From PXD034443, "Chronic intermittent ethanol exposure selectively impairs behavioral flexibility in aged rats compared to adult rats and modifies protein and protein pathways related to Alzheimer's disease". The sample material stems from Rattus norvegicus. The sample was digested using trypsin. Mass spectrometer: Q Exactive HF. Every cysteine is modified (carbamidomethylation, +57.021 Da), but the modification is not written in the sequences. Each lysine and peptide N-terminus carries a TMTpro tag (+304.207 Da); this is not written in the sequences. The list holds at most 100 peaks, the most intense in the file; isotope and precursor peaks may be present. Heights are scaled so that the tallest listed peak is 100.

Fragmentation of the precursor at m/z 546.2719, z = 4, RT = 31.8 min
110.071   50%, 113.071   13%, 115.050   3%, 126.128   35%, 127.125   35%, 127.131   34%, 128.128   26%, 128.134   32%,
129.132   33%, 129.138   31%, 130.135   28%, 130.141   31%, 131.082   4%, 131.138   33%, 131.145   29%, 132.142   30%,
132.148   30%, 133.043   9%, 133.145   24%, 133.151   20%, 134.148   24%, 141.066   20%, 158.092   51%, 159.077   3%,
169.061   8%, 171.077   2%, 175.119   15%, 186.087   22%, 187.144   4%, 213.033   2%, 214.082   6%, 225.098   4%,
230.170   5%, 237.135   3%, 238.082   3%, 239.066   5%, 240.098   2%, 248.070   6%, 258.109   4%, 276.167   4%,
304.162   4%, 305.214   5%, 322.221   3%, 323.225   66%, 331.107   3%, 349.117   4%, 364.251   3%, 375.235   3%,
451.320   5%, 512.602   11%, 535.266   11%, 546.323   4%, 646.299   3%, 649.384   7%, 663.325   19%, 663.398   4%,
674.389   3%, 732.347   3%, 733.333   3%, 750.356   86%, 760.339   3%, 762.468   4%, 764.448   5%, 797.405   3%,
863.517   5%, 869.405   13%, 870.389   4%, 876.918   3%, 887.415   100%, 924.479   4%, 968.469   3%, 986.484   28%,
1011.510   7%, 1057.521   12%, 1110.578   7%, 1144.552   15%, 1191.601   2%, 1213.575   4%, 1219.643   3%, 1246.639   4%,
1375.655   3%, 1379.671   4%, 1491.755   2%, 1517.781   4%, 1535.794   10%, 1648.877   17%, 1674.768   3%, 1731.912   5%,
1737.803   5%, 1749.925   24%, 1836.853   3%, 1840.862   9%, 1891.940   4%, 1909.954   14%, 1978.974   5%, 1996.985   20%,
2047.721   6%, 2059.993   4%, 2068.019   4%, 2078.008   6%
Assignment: NASCTLSSAVHSQCVTR
Estimated probability: 99%
Molecular formula: C81[13C]7H149N27[15N]2O31S2 | Mass error: -0.3 ppm | Matched intensity: 71% | Backbone bonds with an ion: 10 of 16 | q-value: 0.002 | Protein's organism: Rattus norvegicus | Precursor neutral mass: 2181.058 Da | Residues the ladder does not order: N1-S7
What each peak is: 110.071 = Imm-H | 126.128 = reporter | 127.125 = reporter | 127.131 = reporter | 128.128 = reporter | 128.134 = reporter | 129.132 = reporter | 129.138 = reporter | 130.135 = reporter | 130.141 = reporter | 131.082 = AS-CO internal | 131.138 = reporter | 131.145 = reporter | 132.142 = reporter | 132.148 = reporter | 133.043 = Imm-C(cam) | 133.145 = reporter | 133.151 = reporter | 134.148 = reporter | 141.066 = AS-H2O internal | 158.092 = y1-NH3 | 159.077 = AS internal | 175.119 = y1 | 225.098 = HS internal | 237.135 = VH internal | 248.070 = SC internal | 276.167 = y2 | 305.214 = cleaved tag | 331.107 = SCT-H2O internal | 349.117 = SCT internal | 375.235 = y3 | 535.266 = y4 | 646.299 = y5-NH3 | 663.325 = y5 | 732.347 = y6-H2O | 733.333 = y6-NH3 | 750.356 = y6 | 869.405 = y7-H2O | 870.389 = y7-NH3 | 887.415 = y7 | 968.469 = y8-H2O | 986.484 = y8 | 1057.521 = y9 | 1144.552 = y10 | 1213.575 = y11-H2O | 1674.768 = y15-H2O